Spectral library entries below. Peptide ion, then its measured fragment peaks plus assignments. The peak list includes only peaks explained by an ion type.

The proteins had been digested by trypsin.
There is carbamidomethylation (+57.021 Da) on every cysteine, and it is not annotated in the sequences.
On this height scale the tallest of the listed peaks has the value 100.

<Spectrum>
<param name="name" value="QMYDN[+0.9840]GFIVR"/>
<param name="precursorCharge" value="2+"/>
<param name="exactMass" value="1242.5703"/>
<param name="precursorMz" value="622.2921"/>
<mz>120.081 136.075 175.118 232.112 274.186 279.097 591.359 613.284 706.387 821.416 984.475</mz>
<ab>22 100 24 7 11 9 35 24 65 52 39</ab>
<assignment>"immonium F" "immonium Y" "y1" "a2" "y2" "YD internal" "y5" "precursor-H2O²⁺" "y6" "y7" "y8"</assignment>
</Spectrum>
Assignment confidence: 0.99